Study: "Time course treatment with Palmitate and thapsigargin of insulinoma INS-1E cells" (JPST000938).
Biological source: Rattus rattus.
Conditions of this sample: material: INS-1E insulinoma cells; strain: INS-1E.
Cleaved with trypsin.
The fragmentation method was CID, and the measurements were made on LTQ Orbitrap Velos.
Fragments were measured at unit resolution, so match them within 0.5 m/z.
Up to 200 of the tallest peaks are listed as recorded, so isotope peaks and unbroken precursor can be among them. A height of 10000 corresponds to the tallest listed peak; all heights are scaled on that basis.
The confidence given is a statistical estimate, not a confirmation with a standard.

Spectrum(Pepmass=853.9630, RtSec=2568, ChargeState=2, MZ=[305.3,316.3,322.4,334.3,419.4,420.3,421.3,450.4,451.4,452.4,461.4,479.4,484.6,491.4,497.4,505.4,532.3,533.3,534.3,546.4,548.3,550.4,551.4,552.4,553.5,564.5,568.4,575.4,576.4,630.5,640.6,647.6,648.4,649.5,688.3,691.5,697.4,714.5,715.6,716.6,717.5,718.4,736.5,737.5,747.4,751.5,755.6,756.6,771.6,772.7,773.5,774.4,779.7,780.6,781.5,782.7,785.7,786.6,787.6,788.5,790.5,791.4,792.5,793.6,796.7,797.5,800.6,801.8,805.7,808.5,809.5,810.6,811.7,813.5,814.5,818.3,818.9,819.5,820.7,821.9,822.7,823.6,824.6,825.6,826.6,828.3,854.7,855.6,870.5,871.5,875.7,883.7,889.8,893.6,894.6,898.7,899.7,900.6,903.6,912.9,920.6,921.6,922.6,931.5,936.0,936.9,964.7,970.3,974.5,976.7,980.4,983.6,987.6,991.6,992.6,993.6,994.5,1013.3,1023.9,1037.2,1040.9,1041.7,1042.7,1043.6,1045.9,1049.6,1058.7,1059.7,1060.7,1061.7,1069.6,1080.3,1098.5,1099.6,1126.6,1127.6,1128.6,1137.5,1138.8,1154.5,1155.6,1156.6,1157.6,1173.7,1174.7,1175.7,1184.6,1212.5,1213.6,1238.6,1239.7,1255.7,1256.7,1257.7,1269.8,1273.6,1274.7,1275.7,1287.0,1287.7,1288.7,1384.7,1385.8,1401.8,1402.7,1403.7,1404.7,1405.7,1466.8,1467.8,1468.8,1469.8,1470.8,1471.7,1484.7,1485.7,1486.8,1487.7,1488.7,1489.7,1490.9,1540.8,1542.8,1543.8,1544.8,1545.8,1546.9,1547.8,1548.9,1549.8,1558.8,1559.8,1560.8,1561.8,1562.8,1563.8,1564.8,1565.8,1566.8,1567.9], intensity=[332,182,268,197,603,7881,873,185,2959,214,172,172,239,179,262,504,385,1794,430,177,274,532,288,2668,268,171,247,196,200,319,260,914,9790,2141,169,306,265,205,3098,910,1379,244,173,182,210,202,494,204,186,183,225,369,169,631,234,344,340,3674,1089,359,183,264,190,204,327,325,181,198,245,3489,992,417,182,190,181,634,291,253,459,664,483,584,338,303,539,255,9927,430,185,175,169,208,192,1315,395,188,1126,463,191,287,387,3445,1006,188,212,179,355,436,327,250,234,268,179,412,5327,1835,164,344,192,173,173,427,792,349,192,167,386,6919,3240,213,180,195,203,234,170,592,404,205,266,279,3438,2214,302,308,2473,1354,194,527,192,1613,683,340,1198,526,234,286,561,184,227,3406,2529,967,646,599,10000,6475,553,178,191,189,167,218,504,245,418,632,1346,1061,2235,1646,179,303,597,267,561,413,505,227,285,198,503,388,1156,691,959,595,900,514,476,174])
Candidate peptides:
1. (itraq8)-DIDC(cam)IAYTK(itraq8)	99%
PTMs: an iTRAQ 8-plex tag on the N-terminus, carbamidomethylation on C4 and an iTRAQ 8-plex tag on K9 | Theoretical neutral mass: 1705.9170 Da | Precursor mass error: -3.3 ppm | Share of listed intensity explained: 51% | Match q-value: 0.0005 | From protein: tRNA N6-adenosine threonylcarbamoyltransferase (Osgep, Q9WVS2) | Residues: 70-78 | Order not shown by the fragments: none
Assignments: 451.4 y1, 552.4 y2, 715.6 y3, 786.6 y4, 899.7 y5, 1059.7 y6, 1174.7 y7, 1287.7 y8, 420.3 b1, 533.3 b2, 648.4 b3, 808.5 b4, 921.6 b5, 992.6 b6, 1155.6 b7, 1256.7 b8, 1041.7 y6-H2O, 1269.8 y8-H2O, 630.5 b3-H2O, 974.5 b6-H2O, 1238.6 b8-H2O, 505.4 a2, 893.6 a5, 421.3 b1 13C, 452.4 y1 13C, 534.3 b2 13C, 553.5 y2 13C, 649.5 b3 13C, 716.6 y3 13C, 787.6 y4 13C, 809.5 b4 13C, 900.6 y5 13C, 922.6 b5 13C, 993.6 b6 13C, 1060.7 y6 13C, 1156.6 b7 13C, 1175.7 y7 13C, 1239.7 b8-H2O 13C, 1257.7 b8 13C, 1288.7 y8 13C